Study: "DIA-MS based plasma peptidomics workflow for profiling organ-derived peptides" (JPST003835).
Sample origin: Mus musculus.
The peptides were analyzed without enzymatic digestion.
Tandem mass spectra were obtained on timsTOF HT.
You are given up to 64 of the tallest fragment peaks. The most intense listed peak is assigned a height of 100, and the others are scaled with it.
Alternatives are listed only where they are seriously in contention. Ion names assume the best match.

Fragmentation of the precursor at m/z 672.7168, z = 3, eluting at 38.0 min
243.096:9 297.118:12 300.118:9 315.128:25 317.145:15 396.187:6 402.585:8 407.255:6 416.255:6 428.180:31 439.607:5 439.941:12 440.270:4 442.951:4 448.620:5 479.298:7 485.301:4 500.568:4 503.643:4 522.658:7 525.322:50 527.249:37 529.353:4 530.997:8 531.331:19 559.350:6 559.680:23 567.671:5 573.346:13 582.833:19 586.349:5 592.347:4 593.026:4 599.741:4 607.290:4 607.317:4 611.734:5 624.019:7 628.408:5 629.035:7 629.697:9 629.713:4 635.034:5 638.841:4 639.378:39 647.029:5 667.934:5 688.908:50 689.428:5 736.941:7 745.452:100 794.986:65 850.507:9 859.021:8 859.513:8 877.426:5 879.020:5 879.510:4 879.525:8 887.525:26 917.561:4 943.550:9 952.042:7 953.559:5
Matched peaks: 416.26 [y4] | 529.35 [y5 +L] | 525.32 [y10^2+] | 582.83 [y11^2+ +D] | 639.38 [y12^2+ +L] | 688.91 [y13^2+ +V] | 745.45 [y14^2+ +L] | 794.99 [y15^2+ +V] | 859.02 [y16^2+ +Q] | 887.53 [y17^2+ +G] | 952.04 [y18^2+ +E] | 635.03 [y18^3+] | 243.10 [b2 +[Acetyl]-AE] | 300.12 [b3 +G] | 428.18 [b4 +Q] | 527.25 [b5 +V] | 736.94 [y14-NH3^2+] | 850.51 [y16-NH3^2+] | 879.02 [y17-NH3^2+] | 943.55 [y18-NH3^2+] | 297.12 [int(EGQ-H2O)] | 315.13 [int(EGQ)] | 879.53 [y17-NH3^2+ isotope]
Assignment: [Acetyl]-AEGQVLVLDGRGHLLGRLA (very high)
Elemental formula: C88H150N28O26 | Calculated monoisotopic mass: 2015.1276 Da | Bond coverage: 11 of 18 | Protein: Large ribosomal subunit protein uL13 (Rpl13a, P19253) | Species: Mus musculus | Measured neutral mass: 2015.129 Da